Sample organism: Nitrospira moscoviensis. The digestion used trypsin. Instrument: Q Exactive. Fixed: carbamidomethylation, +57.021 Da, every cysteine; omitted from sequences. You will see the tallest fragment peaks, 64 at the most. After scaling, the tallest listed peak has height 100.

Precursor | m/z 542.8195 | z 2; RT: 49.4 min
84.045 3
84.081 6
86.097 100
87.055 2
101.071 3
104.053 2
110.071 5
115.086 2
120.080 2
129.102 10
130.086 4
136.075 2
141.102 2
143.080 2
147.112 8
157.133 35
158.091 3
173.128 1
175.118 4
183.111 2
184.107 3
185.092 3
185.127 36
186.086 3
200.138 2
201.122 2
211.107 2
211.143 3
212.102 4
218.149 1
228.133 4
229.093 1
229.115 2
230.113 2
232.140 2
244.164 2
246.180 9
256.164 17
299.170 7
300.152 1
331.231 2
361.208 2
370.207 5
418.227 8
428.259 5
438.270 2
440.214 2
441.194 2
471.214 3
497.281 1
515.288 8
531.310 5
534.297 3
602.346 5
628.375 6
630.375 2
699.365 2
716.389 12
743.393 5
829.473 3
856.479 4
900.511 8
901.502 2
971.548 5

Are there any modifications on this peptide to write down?
None to report.

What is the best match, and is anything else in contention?
IAAINALGDVK [99%]

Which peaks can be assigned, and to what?
y1: 147.112
y2: 246.180
y3: 361.208
y4: 418.227
y5: 531.310
y6: 602.346
y7: 716.389
y8: 829.473
y9: 900.511
y10: 971.548
b2: 185.127
b3: 256.164
y1-H2O: 129.102
y1-NH3: 130.086
y7-NH3: 699.365
a2: 157.133
int. AA-CO: 115.086
int. AA: 143.080
int. NA-CO: 158.091
int. NA: 186.086
int. IN-CO: 200.138
int. IN: 228.133
int. AIN: 299.170
int. AAIN: 370.207
immonium K-NH3: 84.081
immonium L/I: 86.097
immonium N: 87.055